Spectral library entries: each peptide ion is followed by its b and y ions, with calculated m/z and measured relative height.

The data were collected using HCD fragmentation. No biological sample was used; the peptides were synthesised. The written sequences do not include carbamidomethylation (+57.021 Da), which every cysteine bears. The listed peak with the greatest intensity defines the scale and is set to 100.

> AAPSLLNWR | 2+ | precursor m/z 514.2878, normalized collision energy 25
143.081:3 (b2)
443.251:100 (y7²⁺)
475.241:3 (y3)
478.769:2 (y8²⁺)
588.325:5 (y4)
701.409:4 (y5)
788.441:5 (y6)
885.494:5 (y7)

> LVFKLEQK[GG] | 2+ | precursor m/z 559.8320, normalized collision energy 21
213.160:49 (b2)
261.156:41 (y1)
360.228:5 (b3)
389.214:14 (y2)
453.756:28 (y6²⁺)
488.323:4 (b4)
518.257:5 (y3)
601.407:8 (b5)
631.341:11 (y4)
730.450:20 (b6)
759.436:10 (y5)
858.508:31 (b7)
906.504:100 (y6)
1005.573:5 (y7)

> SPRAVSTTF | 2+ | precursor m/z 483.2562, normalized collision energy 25
166.086:84 (y1)
185.092:2 (b2)
267.134:45 (y2)
341.193:9 (b3)
368.182:2 (y3)
400.717:5 (b8²⁺)
412.230:2 (b4)
455.214:2 (y4)
511.299:25 (b5)
598.331:19 (b6)
699.378:58 (b7)
781.420:1 (y7)
800.426:100 (b8)

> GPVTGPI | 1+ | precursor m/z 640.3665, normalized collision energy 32
155.081:30 (b2)
229.155:100 (y2)
254.150:17 (b3)
286.176:25 (y3)
355.198:27 (b4)
387.224:28 (y4)
412.219:24 (b5)
509.272:3 (b6)
583.345:3 (y6)

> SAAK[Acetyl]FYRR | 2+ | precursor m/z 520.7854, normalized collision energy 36
159.076:95 (b2)
175.119:100 (y1)
230.114:16 (b3)
321.180:2 (y4²⁺)
331.220:2 (y2)
400.219:23 (b4)
433.730:5 (b7²⁺)
441.751:47 (y6²⁺)
477.269:72 (y7²⁺)
494.283:8 (y3)
547.287:7 (b5)
641.352:18 (y4)
866.452:41 (b7)
882.494:11 (y6)

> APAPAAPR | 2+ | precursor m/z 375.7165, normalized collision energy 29
169.097:56 (b2)
175.119:4 (y1)
240.134:15 (b3)
256.153:71 (y5²⁺)
272.172:4 (y2)
291.672:3 (y6²⁺)
340.198:3 (y7²⁺)
343.209:7 (y3)
414.246:21 (y4)
511.299:100 (y5)
582.336:42 (y6)
679.389:6 (y7)

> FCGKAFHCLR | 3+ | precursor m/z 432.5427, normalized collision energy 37
175.119:66 (y1)
288.203:22 (y2)
293.150:47 (y4²⁺)
308.106:5 (b2)
356.168:20 (b6²⁺)
366.684:16 (y5²⁺)
402.203:12 (y6²⁺)
448.234:96 (y3)
466.250:12 (y7²⁺)
493.223:3 (b4)
494.761:16 (y8²⁺)
564.260:6 (b5)
574.776:11 (y9²⁺)
585.293:100 (y4)
732.361:84 (y5)
803.398:99 (y6)
931.493:9 (y7)
988.515:6 (y8)

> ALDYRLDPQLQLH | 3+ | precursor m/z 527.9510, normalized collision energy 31
156.077:91 (y1)
185.128:27 (b2)
269.161:28 (y2)
300.155:4 (b3)
368.211:23 (y6²⁺)
397.219:7 (y3)
510.303:17 (y4)
560.317:4 (y9²⁺)
619.320:2 (b5)
638.362:3 (y5)
641.849:40 (y10²⁺)
657.346:5 (b11²⁺)
699.362:100 (y11²⁺)
735.415:27 (y6)
755.904:14 (y12²⁺)
847.431:23 (b7)
1072.542:3 (b9)

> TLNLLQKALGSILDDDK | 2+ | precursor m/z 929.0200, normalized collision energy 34
147.113:27 (y1)
215.139:32 (b2)
262.140:48 (y2)
329.182:100 (b3)
377.167:31 (y3)
442.266:60 (b4)
492.194:45 (y4)
555.350:19 (b5)
570.343:8 (b11²⁺)
587.819:4 (y11²⁺)
605.278:40 (y5)
683.409:15 (b6)
708.391:5 (y13²⁺)
718.362:15 (y6)
764.933:7 (y14²⁺)
798.454:5 (b15²⁺)
805.394:15 (y7)
811.504:8 (b7)
821.954:14 (y15²⁺)
862.415:60 (y8)
878.496:4 (y16²⁺)
882.541:23 (b8)
975.499:41 (y9)
995.625:13 (b9)
1046.536:66 (y10)
1139.678:4 (b11)
1174.631:51 (y11)
1302.690:26 (y12)
1415.774:30 (y13)
1528.858:6 (y14)
1642.901:6 (y15)

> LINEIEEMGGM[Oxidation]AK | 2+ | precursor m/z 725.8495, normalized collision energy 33
147.113:9 (y1)
218.150:11 (y2)
227.175:64 (b2)
341.218:45 (b3)
365.185:12 (y3)
422.207:15 (y4)
470.261:47 (b4)
479.228:54 (y5)
583.345:3 (b5)
610.269:44 (y6)
739.311:47 (y7)
841.430:1 (b7)
868.354:100 (y8)
981.438:50 (y9)
1029.492:2 (b9)
1110.481:20 (y10)
1224.524:49 (y11)
1337.608:2 (y12)

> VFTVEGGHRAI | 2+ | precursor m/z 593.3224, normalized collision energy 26
247.144:40 (b2)
348.192:35 (b3)
359.240:10 (y3)
370.196:10 (y7²⁺)
419.730:10 (y8²⁺)
447.260:5 (b4)
470.254:65 (y9²⁺)
492.257:10 (b9²⁺)
496.299:5 (y4)
527.775:20 (b10²⁺)
543.788:40 (y10²⁺)
553.320:10 (y5)
576.303:5 (b5)
610.342:70 (y6)
739.385:100 (y7)
838.453:45 (y8)
939.501:95 (y9)

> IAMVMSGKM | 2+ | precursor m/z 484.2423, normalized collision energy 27
150.058:7 (y1)
185.128:72 (b2)
278.153:7 (y2)
316.169:27 (b3)
335.175:12 (y3)
392.182:10 (y7²⁺)
415.237:9 (b4)
422.207:30 (y4)
546.278:2 (b5)
553.247:75 (y5)
652.316:55 (y6)
783.356:100 (y7)
818.426:1 (b8)
854.393:62 (y8)